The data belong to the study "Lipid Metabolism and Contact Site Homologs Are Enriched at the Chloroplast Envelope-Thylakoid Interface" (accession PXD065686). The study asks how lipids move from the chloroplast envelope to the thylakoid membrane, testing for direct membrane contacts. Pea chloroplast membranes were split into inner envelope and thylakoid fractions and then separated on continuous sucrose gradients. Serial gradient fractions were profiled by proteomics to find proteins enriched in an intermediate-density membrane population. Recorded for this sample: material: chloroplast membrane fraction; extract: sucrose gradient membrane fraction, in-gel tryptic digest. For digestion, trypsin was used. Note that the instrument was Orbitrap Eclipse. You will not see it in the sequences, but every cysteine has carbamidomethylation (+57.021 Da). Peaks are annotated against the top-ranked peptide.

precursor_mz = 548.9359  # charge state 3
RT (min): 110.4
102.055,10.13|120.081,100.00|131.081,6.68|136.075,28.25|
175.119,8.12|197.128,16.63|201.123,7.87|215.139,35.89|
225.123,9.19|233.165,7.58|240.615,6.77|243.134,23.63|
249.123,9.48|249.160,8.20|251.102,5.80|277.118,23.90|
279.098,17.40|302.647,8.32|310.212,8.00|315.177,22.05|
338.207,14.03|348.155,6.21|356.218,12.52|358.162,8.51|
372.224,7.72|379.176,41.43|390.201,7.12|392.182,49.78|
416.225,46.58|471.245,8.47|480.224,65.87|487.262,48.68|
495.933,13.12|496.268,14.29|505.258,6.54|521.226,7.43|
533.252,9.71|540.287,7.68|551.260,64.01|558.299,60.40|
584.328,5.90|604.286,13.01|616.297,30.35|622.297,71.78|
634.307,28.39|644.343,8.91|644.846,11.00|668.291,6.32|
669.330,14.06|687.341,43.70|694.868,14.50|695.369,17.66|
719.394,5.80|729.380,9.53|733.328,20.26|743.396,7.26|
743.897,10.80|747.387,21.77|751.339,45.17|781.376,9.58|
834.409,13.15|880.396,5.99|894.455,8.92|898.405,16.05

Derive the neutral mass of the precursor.
M = (m/z − 1.00728) × 3 = 1643.786 Da.

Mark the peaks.
102.055 → a1
120.081 → F immonium
136.075 → Y immonium
175.119 → y1
215.139 → a2
225.123 → b2-H2O
240.615 → y4++
243.134 → b2
249.123 → internal-FE-CO
251.102 → internal-YD-CO
277.118 → internal-FE
279.098 → internal-YD
302.647 → y6-H2O++
315.177 → y3-CH4SO
338.207 → b3-H2O
348.155 → internal-FEA
356.218 → b3
379.176 → y3
390.201 → internal-LFE
392.182 → internal-IYD
416.225 → y4-CH4SO
480.224 → y4
487.262 → y5-CH4SO
533.252 → y5-H2O
551.260 → y5
558.299 → y6-CH4SO
604.286 → y6-H2O
616.297 → b5-H2O
622.297 → y6
634.307 → b5
687.341 → y7-CH4SO
719.394 → a6
729.380 → b6-H2O
733.328 → y7-H2O
747.387 → b6
751.339 → y7
834.409 → y8-CH4SO
880.396 → y8-H2O
894.455 → b7
898.405 → y8

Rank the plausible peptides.
1) ELIYDLFEAATGM(ox)R: firm